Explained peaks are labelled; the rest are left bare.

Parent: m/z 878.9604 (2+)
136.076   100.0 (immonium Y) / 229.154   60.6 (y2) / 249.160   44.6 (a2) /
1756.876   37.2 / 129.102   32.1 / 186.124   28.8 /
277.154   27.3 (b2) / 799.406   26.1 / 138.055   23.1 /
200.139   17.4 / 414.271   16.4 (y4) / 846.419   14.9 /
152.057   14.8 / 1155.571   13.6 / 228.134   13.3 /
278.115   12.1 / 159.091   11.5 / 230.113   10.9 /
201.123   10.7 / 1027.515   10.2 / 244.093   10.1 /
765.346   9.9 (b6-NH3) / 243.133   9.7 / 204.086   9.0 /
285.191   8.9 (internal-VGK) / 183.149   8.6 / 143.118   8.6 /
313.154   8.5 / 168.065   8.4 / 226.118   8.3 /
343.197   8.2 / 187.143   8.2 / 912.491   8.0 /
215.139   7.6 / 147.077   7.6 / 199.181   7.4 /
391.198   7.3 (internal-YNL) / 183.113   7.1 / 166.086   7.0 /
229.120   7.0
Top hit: LYYNLDDIAYVGKPL
Posterior probability: 60%
Other possibilities: none of these (confidence 40%)

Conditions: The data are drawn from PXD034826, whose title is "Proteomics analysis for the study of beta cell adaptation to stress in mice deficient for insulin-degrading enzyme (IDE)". The biological source of the sample is Mus musculus. Conditions of this sample: strain: NOD; material: pancreatic islets. Proteolytic enzyme: trypsin. Spectra were acquired on timsTOF. Multiply charged fragments may be listed at their singly charged m/z, since the data were charge-deconvoluted.